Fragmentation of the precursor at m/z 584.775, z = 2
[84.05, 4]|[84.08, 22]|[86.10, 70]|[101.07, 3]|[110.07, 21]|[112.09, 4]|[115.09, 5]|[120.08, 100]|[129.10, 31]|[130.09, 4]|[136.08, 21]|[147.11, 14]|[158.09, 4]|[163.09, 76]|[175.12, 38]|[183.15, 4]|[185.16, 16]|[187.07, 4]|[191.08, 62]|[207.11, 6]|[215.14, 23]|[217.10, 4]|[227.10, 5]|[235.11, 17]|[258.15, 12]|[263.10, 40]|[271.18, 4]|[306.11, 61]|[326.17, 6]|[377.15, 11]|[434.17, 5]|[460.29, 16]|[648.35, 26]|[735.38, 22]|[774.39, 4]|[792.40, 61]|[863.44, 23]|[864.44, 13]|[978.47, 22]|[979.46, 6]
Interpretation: [Carbamyl]-FDAGSGMATIR, 99%
PTMs: carbamylation on the N-terminus; Chemical formula: C48H77N15O17S; Calculated monoisotopic mass: 1167.5343 Da; Cleavages seen: 7 of 10; Protein match: Basement membrane-specific heparan sulfate proteoglycan core protein (HSPG2, P98160); Protein positions: 3737-3747; Order not fixed by the main ion series: G6-M7, A8-I10
Peak identities: 175.12 y1 | 460.29 y4 | 648.35 y6 | 735.38 y7 | 792.40 y8 | 863.44 y9 | 978.47 y10 | 191.08 b1 | 306.11 b2 | 377.15 b3 | 434.17 b4 | 158.09 y1-NH3 | 271.18 y2-NH3 | 774.39 y8-H2O | 163.09 a1 | 187.07 internal DA | 215.14 internal TI | 86.10 L/I immonium | 112.09 R-NH3 immonium | 120.08 F immonium

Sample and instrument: The sample originates from Homo sapiens. Experimental condition: material: lung tissue; clinical group: lung squamous cell carcinoma tumor; method: label-free LC-MS/MS, Q Exactive, basic reversed-phase fractionation; fraction: bRPLC fraction 12. Protease: trypsin. MS/MS fragmentation: HCD.